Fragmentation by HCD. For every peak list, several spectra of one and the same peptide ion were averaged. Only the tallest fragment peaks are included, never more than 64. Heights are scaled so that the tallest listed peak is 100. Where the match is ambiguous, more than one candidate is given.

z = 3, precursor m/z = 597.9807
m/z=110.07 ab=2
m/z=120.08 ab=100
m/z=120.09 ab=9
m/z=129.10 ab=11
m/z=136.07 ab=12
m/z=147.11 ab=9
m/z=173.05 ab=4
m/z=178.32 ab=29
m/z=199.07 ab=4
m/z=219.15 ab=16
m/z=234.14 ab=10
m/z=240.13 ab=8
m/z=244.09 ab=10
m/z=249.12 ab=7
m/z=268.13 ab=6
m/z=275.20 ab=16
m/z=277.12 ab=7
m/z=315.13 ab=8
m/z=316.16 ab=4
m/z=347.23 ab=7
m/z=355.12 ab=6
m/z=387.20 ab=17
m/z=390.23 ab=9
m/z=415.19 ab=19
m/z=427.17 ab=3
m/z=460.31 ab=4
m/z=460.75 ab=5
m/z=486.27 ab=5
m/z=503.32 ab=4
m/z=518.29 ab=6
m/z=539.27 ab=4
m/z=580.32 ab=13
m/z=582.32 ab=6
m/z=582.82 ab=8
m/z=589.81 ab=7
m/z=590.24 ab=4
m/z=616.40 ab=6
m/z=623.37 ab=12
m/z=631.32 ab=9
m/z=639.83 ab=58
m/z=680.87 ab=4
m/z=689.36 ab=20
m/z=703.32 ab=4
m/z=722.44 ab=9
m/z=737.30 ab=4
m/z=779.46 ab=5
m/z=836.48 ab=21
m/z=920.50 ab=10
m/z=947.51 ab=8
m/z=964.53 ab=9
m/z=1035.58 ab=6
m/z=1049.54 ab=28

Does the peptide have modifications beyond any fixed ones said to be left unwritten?
Yep: cyclisation to pyroglutamate on E1 and deamidation on N6.

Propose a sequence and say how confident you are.
E[Glu->pyro-Glu]GVFVN[Deamidated]GAAQGYLIDKK (very high, 99%)

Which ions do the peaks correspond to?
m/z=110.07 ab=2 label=unknown
m/z=120.08 ab=100 label=immonium F
m/z=120.09 ab=9 label=unknown
m/z=129.10 ab=11 label=y1-H2O+
m/z=136.07 ab=12 label=immonium Y
m/z=147.11 ab=9 label=y1+
m/z=173.05 ab=4 label=internal N[Deamidated]G
m/z=178.32 ab=29 label=unknown
m/z=199.07 ab=4 label=unknown
m/z=219.15 ab=16 label=unknown
m/z=234.14 ab=10 label=unknown
m/z=240.13 ab=8 label=a3+
m/z=244.09 ab=10 label=internal N[Deamidated]GA
m/z=249.12 ab=7 label=unknown
m/z=268.13 ab=6 label=b3+
m/z=275.20 ab=16 label=y2+
m/z=277.12 ab=7 label=unknown
m/z=315.13 ab=8 label=internal N[Deamidated]GAA
m/z=316.16 ab=4 label=unknown
m/z=347.23 ab=7 label=unknown
m/z=355.12 ab=6 label=unknown
m/z=387.20 ab=17 label=a4+
m/z=390.23 ab=9 label=y3+
m/z=415.19 ab=19 label=b4+
m/z=427.17 ab=3 label=unknown
m/z=460.31 ab=4 label=unknown
m/z=460.75 ab=5 label=unknown
m/z=486.27 ab=5 label=unknown
m/z=503.32 ab=4 label=y4+
m/z=518.29 ab=6 label=y9++
m/z=539.27 ab=4 label=unknown
m/z=580.32 ab=13 label=unknown
m/z=582.32 ab=6 label=y11++
m/z=582.82 ab=8 label=y11++ isotope
m/z=589.81 ab=7 label=unknown
m/z=590.24 ab=4 label=unknown
m/z=616.40 ab=6 label=y5+
m/z=623.37 ab=12 label=unknown
m/z=631.32 ab=9 label=y12-NH3++
m/z=639.83 ab=58 label=y12++
m/z=680.87 ab=4 label=unknown
m/z=689.36 ab=20 label=y13++
m/z=703.32 ab=4 label=unknown
m/z=722.44 ab=9 label=unknown
m/z=737.30 ab=4 label=unknown
m/z=779.46 ab=5 label=y6+
m/z=836.48 ab=21 label=y7+
m/z=920.50 ab=10 label=unknown
m/z=947.51 ab=8 label=y8-NH3+
m/z=964.53 ab=9 label=y8+
m/z=1035.58 ab=6 label=y9+
m/z=1049.54 ab=28 label=unknown

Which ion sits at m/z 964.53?
The ion at m/z 964.53 is y8+, corresponding to the last 8 residues (QGYLIDKK), charge 1+.